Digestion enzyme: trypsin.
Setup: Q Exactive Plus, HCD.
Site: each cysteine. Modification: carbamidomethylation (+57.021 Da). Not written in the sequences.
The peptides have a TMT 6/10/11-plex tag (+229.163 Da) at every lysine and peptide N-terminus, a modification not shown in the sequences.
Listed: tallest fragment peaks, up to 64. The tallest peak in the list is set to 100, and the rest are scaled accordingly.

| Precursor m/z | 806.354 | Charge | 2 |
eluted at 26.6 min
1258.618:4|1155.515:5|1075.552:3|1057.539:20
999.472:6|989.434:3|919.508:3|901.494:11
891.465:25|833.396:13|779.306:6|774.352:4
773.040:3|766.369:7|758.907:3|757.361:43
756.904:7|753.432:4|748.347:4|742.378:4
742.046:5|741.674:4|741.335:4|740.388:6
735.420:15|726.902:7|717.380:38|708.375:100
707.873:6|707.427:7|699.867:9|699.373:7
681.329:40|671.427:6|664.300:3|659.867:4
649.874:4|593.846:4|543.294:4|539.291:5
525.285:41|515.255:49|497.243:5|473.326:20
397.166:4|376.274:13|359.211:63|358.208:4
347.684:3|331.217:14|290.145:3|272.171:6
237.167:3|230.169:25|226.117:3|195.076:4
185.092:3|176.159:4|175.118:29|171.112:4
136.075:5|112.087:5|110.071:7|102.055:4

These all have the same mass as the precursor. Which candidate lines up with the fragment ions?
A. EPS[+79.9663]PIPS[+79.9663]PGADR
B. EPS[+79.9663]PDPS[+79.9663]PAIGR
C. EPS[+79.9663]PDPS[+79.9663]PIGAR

EPS[+79.9663]PIPS[+79.9663]PGADR, labeled A.

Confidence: very strong
Fragment ions: b_1 359.21, y_5 515.26, p-H3PO4 2+ 757.36, b_3-H3PO4 525.29, y_7-H3PO4 681.33, y_1 175.12, whole tag 230.17, y_9-H3PO4 891.47, b_5-H3PO4 735.42, a_1 331.22, b_5 833.40, y_7 779.31, b_7-H3PO4 999.47, y_11-H3PO4 1155.52, y_5-H2O 497.24, imm. R-NH3 112.09, imm. E 102.06, y_9 989.43, y_2 290.15, PGA internal 226.12